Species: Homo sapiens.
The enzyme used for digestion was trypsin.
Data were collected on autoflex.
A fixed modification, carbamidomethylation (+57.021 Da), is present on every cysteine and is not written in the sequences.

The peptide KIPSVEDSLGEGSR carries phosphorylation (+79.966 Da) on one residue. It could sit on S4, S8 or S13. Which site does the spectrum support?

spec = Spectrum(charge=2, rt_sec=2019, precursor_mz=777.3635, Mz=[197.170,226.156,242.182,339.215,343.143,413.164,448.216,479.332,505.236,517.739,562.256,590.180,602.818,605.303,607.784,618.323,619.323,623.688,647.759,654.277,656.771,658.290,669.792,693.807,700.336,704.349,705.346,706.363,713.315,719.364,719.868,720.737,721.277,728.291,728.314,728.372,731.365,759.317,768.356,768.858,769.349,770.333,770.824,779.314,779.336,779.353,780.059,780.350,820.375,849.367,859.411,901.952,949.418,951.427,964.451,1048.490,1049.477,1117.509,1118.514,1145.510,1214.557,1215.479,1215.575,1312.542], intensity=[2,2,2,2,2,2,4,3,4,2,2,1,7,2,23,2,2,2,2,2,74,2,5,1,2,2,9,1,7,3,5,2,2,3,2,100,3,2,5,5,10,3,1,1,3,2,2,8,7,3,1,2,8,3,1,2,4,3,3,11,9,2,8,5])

The modification is on S4: KIPS(ph)VEDSLGEGSR. When tested against y7 at 705.346, y8 at 820.375 and y9 at 949.418, the placement at S4 holds and the placement at S8 does not. y7 at 705.346, y8 at 820.375 and y9 at 949.418: consistent with S4, not with S13.

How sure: 99%
Annotated peaks: 242.182 = b2, 448.216 = y4, 505.236 = y5, 605.303 = b5, 607.784 = y12-H3PO4 2+, 618.323 = y6, 647.759 = y12-H2O 2+, 656.771 = y12 2+, 705.346 = y7, 713.315 = y13 2+, 728.372 = precursor-H3PO4 2+, 768.356 = precursor-H2O 2+, 768.858 = precursor-NH3 2+, 820.375 = y8, 849.367 = b7, 949.418 = y9, 1048.490 = y10, 1049.477 = b9, 1117.509 = y11-H3PO4, 1118.514 = y11-H3PO4 isotope, 1214.557 = y12-H3PO4, 1215.479 = y11, 1312.542 = y12